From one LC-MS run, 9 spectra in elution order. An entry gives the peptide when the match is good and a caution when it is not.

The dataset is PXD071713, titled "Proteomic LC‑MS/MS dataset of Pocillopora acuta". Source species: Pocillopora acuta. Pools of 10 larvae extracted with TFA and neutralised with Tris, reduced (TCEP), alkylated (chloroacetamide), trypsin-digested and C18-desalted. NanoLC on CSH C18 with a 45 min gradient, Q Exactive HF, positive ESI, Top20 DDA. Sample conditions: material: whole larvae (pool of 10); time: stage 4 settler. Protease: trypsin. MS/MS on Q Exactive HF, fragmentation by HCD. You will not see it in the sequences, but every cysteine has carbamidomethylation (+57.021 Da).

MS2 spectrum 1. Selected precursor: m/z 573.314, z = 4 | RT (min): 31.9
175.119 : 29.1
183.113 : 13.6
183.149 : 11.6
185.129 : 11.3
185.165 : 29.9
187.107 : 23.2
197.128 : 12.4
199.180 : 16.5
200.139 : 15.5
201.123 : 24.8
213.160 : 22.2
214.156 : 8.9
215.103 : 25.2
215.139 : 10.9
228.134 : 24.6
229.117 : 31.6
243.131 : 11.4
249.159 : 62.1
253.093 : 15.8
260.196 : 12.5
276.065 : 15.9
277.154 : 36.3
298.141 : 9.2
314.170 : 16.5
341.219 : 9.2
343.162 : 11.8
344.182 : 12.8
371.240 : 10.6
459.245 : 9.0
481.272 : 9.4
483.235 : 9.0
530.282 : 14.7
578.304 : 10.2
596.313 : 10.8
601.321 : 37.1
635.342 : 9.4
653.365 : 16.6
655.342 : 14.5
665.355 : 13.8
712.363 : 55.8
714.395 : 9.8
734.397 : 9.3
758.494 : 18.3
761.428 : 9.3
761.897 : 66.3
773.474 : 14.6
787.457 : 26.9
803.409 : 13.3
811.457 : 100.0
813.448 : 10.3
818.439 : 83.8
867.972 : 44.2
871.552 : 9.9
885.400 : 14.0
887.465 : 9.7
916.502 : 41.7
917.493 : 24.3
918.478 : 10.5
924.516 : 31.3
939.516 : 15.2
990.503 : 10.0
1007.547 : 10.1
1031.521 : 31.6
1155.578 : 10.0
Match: VDVQLVLVNYRPEQQHPVR via the M+1 peak (60%); or VDVQ[+0.9840]LVLVNYRPEQQHPVR (40%)
The extra dalton could be deamidation or an isotope peak.
Explained peaks (top candidate): 818.439 is y13++, 761.897 is y12++, 712.363 is y11++, 867.972 is y14++, 924.516 is y15++, 175.119 is y1, 215.103 is b2, 187.107 is a2, 314.170 is b3, 655.342 is y10++, 343.162 is internal DVQ, 371.240 is y3, 990.503 is y8, 341.219 is internal VQL

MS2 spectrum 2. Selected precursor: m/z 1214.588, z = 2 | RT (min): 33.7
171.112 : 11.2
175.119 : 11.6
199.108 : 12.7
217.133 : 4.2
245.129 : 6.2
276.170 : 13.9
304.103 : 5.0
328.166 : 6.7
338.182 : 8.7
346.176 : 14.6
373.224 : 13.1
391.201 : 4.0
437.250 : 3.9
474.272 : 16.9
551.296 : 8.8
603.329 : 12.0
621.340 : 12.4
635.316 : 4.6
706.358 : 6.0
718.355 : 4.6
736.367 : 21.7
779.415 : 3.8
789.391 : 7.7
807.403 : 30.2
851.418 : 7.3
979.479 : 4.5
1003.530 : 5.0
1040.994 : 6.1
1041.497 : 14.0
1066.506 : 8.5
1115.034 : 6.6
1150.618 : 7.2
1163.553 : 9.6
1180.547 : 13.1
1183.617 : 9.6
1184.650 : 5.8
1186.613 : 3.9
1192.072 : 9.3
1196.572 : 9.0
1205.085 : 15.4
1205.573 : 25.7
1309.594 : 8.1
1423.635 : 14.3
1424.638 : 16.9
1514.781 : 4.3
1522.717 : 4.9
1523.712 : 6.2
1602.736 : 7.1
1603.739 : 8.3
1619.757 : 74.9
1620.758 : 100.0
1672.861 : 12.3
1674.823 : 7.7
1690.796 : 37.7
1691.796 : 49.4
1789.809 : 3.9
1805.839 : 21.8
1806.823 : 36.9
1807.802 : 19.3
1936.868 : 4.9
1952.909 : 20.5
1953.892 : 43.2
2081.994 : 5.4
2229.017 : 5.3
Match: TPFKFDAPVNENSQNWNVYR via the M+2 peak (95%)
Explained peaks: 1620.758 is y13 13C, 1619.757 is y13, 1691.796 is y14 13C, 1690.796 is y14, 807.403 is b7, 1805.839 is y15, 736.367 is b6, 1952.909 is y16, 1424.638 is y11 13C, 474.272 is b4, 346.176 is b3, 1423.635 is y11, 1041.497 is y17++ 13C, 276.170 is internal FK, 373.224 is internal PFK, 1180.547 is y9, 199.108 is b2, 621.340 is b5, 603.329 is b5-H2O, 175.119 is y1, 171.112 is a2, 551.296 is y4, 338.182 is y2, 1066.506 is y8, 1603.739 is y13-NH3 13C, 1309.594 is y10, 789.391 is b7-H2O, 851.418 is y6, 1602.736 is y13-NH3, 328.166 is b3-H2O, 1523.712 is y12 13C, 245.129 is internal PF, 1040.994 is y17++, 706.358 is internal PFKFDA, 1003.530 is b9, 1522.717 is y12, 635.316 is internal PFKFD, 718.355 is b6-H2O, 979.479 is y7, 217.133 is internal PF-CO, 391.201 is internal KFD, 437.250 is y3

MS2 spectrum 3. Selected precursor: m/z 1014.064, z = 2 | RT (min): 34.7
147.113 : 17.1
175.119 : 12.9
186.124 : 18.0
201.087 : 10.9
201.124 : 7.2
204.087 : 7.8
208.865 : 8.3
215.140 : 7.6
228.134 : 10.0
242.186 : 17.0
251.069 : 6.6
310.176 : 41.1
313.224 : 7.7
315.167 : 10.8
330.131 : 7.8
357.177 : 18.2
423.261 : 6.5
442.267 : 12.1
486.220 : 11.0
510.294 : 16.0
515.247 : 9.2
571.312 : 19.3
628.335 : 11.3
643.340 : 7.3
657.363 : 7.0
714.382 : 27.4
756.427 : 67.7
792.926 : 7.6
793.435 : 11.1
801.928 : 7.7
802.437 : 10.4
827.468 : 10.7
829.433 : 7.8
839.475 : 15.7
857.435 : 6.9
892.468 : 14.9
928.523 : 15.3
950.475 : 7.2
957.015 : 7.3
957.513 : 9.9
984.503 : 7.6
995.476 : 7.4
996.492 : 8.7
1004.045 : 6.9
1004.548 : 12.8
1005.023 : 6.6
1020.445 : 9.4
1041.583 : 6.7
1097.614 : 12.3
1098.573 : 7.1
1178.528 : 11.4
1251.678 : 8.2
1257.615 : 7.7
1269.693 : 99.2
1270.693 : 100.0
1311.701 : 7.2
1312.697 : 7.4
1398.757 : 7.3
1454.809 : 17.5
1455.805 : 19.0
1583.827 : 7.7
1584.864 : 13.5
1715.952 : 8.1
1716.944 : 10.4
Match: LKAEEGKPMLTIGFSIYK via the M+2 peak (99%)
Explained peaks: 1270.693 is y11 13C, 1269.693 is y11, 756.427 is b7, 310.176 is y2, 714.382 is y6, 571.312 is b5, 1455.805 is y13 13C, 186.124 is internal GK, 1454.809 is y13, 147.113 is y1, 242.186 is b2, 510.294 is y4, 928.523 is y8, 892.468 is y16++, 1584.864 is b15-H2O, 1004.548 is parent-NH3++, 1097.614 is b10, 442.267 is b4, 628.335 is b6, 201.087 is internal AE, 315.167 is internal EGK, 827.468 is y7, 1716.944 is b16 13C, 1251.678 is y11-H2O, 1715.952 is b16, 330.131 is internal AEE, 801.928 is b15++, 313.224 is b3, 215.140 is internal LT, 792.926 is b15-H2O++, 201.124 is internal SI, 657.363 is y5, 1004.045 is parent-H2O++, 423.261 is y3

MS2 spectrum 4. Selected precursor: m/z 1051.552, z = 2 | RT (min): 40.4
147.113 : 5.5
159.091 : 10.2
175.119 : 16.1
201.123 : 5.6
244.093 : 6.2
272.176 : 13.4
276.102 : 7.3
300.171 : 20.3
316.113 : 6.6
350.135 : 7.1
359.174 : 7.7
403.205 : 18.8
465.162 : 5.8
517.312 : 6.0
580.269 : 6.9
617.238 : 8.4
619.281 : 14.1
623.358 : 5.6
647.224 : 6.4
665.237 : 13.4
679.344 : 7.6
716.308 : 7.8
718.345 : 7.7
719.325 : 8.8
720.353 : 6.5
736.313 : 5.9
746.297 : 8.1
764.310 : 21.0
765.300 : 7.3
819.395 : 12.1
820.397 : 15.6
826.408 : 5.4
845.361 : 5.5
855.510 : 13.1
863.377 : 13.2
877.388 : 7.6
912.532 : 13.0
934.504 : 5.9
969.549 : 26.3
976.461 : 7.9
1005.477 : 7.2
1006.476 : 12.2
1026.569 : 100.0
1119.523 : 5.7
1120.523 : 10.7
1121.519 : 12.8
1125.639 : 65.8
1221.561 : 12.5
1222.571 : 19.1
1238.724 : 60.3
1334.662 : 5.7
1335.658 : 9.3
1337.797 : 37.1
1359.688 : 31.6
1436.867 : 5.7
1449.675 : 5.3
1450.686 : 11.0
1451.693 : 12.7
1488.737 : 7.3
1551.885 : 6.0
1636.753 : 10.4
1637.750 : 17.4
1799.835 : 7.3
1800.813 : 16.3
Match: FSDEADVVIVGGGPAGLSAAIR via the M+1 peak (99%)
Explained peaks: 1026.569 is y12, 1125.639 is y13, 1238.724 is y14, 1337.797 is y15, 969.549 is y11, 764.310 is b7, 175.119 is y1, 665.237 is b6, 863.377 is b8, 855.510 is y9, 912.532 is y10, 746.297 is b7-H2O, 976.461 is b9, 350.135 is b3, 316.113 is internal DEA, 1551.885 is y17, 517.312 is y5, 736.313 is a7, 1436.867 is y16, 201.123 is internal LS, 845.361 is b8-H2O

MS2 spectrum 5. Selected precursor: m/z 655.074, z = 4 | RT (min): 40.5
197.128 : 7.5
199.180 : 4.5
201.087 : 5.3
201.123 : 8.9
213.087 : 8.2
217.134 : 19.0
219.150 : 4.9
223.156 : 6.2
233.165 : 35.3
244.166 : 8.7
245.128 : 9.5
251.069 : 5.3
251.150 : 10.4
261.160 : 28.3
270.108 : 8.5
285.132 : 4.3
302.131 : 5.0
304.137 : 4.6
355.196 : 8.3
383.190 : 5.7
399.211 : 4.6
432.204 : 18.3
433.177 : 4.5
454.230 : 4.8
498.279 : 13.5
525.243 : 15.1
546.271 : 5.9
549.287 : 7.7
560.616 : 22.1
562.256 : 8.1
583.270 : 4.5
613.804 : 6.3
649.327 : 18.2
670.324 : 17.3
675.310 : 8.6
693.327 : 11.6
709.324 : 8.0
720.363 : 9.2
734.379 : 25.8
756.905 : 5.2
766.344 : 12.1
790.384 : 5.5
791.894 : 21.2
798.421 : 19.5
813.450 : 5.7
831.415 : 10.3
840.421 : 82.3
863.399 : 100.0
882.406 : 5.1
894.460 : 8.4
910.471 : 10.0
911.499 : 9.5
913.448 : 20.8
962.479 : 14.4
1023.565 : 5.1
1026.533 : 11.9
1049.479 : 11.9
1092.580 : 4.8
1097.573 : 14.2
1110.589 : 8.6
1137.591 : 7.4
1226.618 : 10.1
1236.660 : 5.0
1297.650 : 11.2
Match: LFMTAEPFPDGLAEAIDKGDVHSR via the M+1 peak (99%)
Explained peaks: 840.421 is y16++, 233.165 is a2, 261.160 is b2, 734.379 is y14++, 560.616 is y16+++, 791.894 is y15++, 913.448 is y8, 798.421 is y7, 649.327 is y12++, 670.324 is y6, 962.479 is y18++, 1097.573 is y10, 498.279 is y4, 1026.533 is y9, 693.327 is b6, 1297.650 is y12, 831.415 is y16-H2O++, 1226.618 is y11, 245.128 is y2-NH3, 675.310 is b6-H2O, 270.108 is internal PDG, 213.087 is internal PD, 549.287 is y10++, 613.804 is y11++, 546.271 is b5-H2O, 383.190 is internal PDGL, 790.384 is b7, 201.087 is internal AE, 454.230 is internal PDGLA, 399.211 is y3, 433.177 is internal MTAE, 583.270 is internal PDGLAE

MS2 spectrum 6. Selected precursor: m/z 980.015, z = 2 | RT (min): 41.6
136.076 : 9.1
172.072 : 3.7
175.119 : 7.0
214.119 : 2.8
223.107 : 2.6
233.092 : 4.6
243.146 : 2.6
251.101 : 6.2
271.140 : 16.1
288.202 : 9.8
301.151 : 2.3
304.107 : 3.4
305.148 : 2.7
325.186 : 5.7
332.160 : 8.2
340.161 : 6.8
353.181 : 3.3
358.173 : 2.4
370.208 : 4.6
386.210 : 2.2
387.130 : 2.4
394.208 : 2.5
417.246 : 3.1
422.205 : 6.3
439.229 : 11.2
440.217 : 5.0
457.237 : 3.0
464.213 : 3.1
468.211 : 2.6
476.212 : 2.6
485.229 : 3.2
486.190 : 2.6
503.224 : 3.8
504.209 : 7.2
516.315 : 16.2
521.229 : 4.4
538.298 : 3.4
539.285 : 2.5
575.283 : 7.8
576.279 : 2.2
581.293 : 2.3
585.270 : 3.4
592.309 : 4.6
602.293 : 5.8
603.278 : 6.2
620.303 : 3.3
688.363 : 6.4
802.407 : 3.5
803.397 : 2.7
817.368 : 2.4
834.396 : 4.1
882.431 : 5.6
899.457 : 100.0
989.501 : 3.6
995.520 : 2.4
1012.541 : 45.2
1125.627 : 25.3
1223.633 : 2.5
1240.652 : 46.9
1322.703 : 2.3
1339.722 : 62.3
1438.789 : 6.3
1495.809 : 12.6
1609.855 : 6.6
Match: no confident match

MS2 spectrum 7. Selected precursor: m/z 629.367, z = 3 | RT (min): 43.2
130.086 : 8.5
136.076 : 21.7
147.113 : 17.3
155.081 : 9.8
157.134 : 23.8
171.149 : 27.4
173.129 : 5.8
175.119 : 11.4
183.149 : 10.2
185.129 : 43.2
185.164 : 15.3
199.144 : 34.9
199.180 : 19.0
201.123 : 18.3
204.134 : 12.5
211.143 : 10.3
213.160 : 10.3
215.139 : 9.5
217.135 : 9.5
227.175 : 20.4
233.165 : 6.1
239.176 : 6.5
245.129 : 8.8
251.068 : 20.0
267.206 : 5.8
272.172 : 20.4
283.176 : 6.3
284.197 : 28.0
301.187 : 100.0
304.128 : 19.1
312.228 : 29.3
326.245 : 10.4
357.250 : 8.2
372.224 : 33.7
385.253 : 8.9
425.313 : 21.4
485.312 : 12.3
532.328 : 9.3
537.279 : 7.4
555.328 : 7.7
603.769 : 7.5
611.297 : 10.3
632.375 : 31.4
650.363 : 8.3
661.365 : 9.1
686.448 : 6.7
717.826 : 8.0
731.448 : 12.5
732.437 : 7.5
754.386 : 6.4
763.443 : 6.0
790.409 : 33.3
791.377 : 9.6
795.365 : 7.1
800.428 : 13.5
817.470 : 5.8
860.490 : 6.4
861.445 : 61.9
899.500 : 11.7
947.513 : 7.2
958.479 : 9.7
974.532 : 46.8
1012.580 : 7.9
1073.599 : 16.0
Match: VVILITGGPSSEVFLAPGK via the M+2 peak (99%)
Explained peaks: 301.187 is y3, 199.144 is b2, 372.224 is y4, 632.375 is y6, 312.228 is b3, 171.149 is a2, 425.313 is b4, 147.113 is y1, 731.448 is y7, 204.134 is y2, 485.312 is y5, 326.245 is internal VIL, 130.086 is y1-NH3, 947.513 is y9, 860.490 is y8, 283.176 is y3-H2O

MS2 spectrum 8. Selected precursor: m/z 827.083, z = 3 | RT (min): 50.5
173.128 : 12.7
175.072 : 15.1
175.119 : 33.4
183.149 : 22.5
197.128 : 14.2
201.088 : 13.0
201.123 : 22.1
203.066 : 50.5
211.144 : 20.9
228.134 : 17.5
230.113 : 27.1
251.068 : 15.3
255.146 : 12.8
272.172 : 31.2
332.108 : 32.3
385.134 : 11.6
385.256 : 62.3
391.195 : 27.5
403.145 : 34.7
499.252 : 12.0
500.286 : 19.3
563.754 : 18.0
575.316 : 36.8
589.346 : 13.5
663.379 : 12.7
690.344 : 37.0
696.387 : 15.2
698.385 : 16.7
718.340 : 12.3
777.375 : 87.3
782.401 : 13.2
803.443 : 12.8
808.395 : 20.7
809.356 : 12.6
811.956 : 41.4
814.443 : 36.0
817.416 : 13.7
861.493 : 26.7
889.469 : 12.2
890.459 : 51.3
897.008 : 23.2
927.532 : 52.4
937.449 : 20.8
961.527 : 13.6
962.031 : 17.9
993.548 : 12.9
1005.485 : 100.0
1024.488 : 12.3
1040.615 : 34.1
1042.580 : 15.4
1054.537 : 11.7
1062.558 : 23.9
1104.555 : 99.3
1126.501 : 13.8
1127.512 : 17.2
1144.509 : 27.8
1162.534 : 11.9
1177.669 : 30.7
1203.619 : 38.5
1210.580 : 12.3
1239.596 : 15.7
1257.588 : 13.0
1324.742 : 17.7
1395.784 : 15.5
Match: TQSVDLNTDTSLVVDISDALSER via the M+1 peak (99%)
Explained peaks: 1005.485 is y9, 1104.555 is y10, 777.375 is y7, 890.459 is y8, 1203.619 is y11, 690.344 is y6, 575.316 is y5, 175.119 is y1, 1144.509 is b11-H2O, 391.195 is y3, 230.113 is b2, 1257.588 is b12-H2O, 1162.534 is b11

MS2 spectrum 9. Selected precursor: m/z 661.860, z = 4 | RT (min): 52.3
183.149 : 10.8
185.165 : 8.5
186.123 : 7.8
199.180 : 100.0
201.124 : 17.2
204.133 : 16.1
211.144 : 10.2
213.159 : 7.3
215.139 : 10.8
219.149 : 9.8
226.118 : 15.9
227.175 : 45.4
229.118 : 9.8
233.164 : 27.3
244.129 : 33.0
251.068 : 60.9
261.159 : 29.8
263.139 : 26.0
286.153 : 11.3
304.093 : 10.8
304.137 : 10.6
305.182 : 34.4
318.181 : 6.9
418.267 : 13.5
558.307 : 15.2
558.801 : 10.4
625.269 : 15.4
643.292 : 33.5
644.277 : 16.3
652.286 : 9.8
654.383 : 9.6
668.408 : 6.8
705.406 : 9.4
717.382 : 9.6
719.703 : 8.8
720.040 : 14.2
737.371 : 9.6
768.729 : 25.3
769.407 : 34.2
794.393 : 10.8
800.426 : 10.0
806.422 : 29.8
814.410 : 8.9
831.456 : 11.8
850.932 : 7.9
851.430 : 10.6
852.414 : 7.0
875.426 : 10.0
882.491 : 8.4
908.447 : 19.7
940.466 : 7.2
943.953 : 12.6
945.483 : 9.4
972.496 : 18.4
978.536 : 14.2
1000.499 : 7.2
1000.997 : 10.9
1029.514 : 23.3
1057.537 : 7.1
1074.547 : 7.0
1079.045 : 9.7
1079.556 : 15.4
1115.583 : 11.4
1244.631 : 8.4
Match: IILFVNKDIDEVEHFYHLITGK via the M+1 peak (98%)
Explained peaks: 199.180 is a2, 227.175 is b2, 305.182 is y3, 244.129 is internal KD, 261.159 is internal LF, 806.422 is y20+++, 233.164 is internal LF-CO, 768.729 is y19+++, 1029.514 is y17++, 908.447 is y15++, 972.496 is y16++, 201.124 is y4-NH3++, 204.133 is y2, 1079.556 is y18++ 13C, 558.307 is y9++, 978.536 is y8, 720.040 is y18+++ 13C, 418.267 is y4, 831.456 is y7, 1115.583 is y9, 794.393 is y13++, 215.139 is internal IT, 851.430 is y14++ 13C, 229.118 is internal DI, 1079.045 is y18++, 719.703 is y18+++, 1244.631 is y10, 850.932 is y14++, 186.123 is y2-H2O, 668.408 is y6